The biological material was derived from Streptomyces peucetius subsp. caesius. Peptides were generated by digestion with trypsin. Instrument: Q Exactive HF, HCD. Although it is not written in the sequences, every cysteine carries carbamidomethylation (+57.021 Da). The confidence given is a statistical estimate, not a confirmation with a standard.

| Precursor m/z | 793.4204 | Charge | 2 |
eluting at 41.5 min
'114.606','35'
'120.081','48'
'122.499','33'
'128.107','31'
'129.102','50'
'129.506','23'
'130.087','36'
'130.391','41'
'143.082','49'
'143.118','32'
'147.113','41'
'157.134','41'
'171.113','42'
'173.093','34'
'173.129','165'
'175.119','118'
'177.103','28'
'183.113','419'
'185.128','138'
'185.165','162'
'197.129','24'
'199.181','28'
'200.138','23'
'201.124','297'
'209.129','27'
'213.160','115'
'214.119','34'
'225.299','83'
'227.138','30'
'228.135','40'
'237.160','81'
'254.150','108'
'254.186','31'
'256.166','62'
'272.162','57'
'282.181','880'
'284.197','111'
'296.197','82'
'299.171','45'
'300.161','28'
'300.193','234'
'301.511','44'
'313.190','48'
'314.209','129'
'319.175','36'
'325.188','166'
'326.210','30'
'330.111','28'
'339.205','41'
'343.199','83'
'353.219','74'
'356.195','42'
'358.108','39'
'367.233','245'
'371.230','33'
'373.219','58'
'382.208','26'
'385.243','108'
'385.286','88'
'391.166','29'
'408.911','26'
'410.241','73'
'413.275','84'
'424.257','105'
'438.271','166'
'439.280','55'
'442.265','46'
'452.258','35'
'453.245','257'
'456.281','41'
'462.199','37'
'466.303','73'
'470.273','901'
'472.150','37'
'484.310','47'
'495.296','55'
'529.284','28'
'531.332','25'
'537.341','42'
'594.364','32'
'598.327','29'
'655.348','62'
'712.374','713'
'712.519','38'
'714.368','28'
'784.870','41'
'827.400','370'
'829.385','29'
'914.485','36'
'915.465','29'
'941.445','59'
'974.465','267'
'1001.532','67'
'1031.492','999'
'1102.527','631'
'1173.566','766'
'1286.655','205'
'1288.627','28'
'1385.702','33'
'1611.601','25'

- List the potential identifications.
  1. VTVIAAGFDGGQPPTR [99%]

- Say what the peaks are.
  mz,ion
120.08,F immonium
143.08,internal AA
157.13,internal IA-CO
173.13,a2
175.12,y1
183.11,b2-H2O
185.13,internal IA
185.17,internal VI-CO
201.12,b2
213.16,internal VI
256.17,internal IAA
282.18,b3-H2O
284.20,internal VIA
296.20,internal TVI-H2O
300.19,b3
314.21,internal TVI
356.20,y3-NH3
373.22,y3
385.24,internal TVIA
413.28,b4
452.26,y4-H2O
453.25,y4-NH3
466.30,b5-H2O
470.27,y4
484.31,b5
537.34,b6-H2O
594.36,b7-H2O
598.33,y5
655.35,y6
712.37,y7
827.40,y8
974.47,y9
1031.49,y10
1102.53,y11
1173.57,y12
1286.66,y13

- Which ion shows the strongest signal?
  m/z 1031.492 = y10; the last 10 residues (GFDGGQPPTR), charge 1+.

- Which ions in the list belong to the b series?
  b2, b3, b4 and b5.